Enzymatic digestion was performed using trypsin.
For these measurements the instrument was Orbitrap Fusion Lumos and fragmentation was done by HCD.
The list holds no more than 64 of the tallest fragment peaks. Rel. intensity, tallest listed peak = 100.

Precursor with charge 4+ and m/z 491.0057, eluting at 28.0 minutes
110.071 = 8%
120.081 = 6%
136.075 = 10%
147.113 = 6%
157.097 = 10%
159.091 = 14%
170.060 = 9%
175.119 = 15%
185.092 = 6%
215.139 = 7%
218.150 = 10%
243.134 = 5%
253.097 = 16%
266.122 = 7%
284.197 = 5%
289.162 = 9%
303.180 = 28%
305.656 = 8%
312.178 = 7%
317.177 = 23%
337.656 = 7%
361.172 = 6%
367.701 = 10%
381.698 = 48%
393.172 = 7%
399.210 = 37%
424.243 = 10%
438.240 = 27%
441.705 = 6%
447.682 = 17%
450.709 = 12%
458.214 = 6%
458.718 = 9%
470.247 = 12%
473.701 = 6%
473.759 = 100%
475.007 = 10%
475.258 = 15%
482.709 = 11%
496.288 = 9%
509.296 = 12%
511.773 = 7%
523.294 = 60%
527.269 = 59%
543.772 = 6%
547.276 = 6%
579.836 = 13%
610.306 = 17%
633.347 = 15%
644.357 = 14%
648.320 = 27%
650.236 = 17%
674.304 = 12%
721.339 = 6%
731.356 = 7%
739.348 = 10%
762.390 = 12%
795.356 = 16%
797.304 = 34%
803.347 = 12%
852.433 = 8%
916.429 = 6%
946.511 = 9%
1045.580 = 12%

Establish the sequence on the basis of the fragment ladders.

Precursor at m/z 491.0057 and 4+, hence neutral mass 1959.994 Da.

y series, C-terminal end first, starting from the mass of water plus a proton (19.018):
y1 175.119: +156.101 = R
y2 312.178: +137.059 = H
y3 399.210: +87.032 = S
y4 470.247: +71.037 = A
y5 527.269: +57.022 = G
y6 674.304: +147.035 = M(+15.99)
y7 803.347: +129.043 = E
y8 916.429: +113.082 = L/I
From the last y ion to the intact peptide (MH+): 1044.57 = a stretch of undetermined residues

From a start of one proton (1.007), the b ions read from the N-terminal end:
b(n) 496.288: +495.281 = a stretch of undetermined residues
b(n) 633.347: +137.059 = H
b(n) 762.390: +129.043 = E
b(n) 946.511: +184.121 = maybe A + L/I; order not shown
b(n) 1045.580: +99.069 = V

That gives <495.281>HE<184.121>VLEM[Oxidation]GASHR; these steps do not settle the rest. L = Leu or Ile.

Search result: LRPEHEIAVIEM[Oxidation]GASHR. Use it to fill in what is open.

495.281: LRPE, 495.281 by calculation
184.121: IA, 184.121 by calculation
Whole peptide: calculated 1959.995 Da, measured 1959.994.

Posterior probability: 99%
Interpreted peaks: 110.071 (immonium H) | 175.119 (y1) | 215.139 (internal EI-CO) | 243.134 (internal EI) | 284.197 (internal IAV) | 305.656 (y6-CH4SO++) | 312.178 (y2) | 317.177 (b5++) | 337.656 (y6++) | 381.698 (b6++) | 393.172 (y7-H2O++) | 399.210 (y3) | 438.240 (b7++) | 458.718 (y8++) | 470.247 (y4) | 473.759 (b8++) | 475.007 (parent-CH4SO++++) | 475.258 (parent-CH4SO++++ iso1) | 496.288 (b4) | 511.773 (y10-CH4SO++) | 523.294 (b9++) | 527.269 (y5) | 543.772 (y10++) | 579.836 (b10++) | 610.306 (y6-CH4SO) | 633.347 (b5) | 644.357 (b11++) | 674.304 (y6) | 739.348 (y7-CH4SO) | 762.390 (b6) | 803.347 (y7) | 852.433 (y8-CH4SO) | 916.429 (y8) | 946.511 (b8) | 1045.580 (b9)